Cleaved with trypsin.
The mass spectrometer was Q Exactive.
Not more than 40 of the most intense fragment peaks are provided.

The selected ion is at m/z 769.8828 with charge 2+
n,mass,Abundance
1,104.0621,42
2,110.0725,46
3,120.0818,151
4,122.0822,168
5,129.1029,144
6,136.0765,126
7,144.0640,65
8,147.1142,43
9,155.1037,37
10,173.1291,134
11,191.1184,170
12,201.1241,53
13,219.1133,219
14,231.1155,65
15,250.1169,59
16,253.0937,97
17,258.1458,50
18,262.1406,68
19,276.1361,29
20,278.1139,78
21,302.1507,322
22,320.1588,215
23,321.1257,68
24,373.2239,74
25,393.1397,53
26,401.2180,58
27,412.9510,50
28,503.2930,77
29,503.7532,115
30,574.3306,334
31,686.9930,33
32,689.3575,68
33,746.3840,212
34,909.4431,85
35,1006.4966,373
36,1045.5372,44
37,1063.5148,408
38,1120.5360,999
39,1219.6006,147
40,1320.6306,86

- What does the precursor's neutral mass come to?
  (m/z − 1.00728) × 2 = 1537.751 Da.

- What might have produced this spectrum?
  AFTVGGPYGDAGLTGR (prob. 99%)

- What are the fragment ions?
  - 120.0818: immonium F
- 136.0765: immonium Y
- 173.1291: int(TV-CO)
- 191.1184: a2
- 201.1241: int(TV)
- 219.1133: b2
- 258.1458: int(TVG)
- 302.1507: b3-H2O
- 320.1588: b3
- 401.2180: b4-H2O
- 503.2930: y5
- 503.7532: y10^2+
- 574.3306: y6
- 689.3575: y7
- 746.3840: y8
- 909.4431: y9
- 1006.4966: y10
- 1063.5148: y11
- 1120.5360: y12
- 1219.6006: y13

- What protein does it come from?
  S-adenosylmethionine synthase (GSPATT00004929001, A0BJ39), residues 259 to 274 (not unique: other genes encoding it, 3).

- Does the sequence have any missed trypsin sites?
  It has none.

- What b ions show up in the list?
  b2 and b3.

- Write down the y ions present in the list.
  y5, y6, y7, y8, y9, y10, y11, y12 and y13.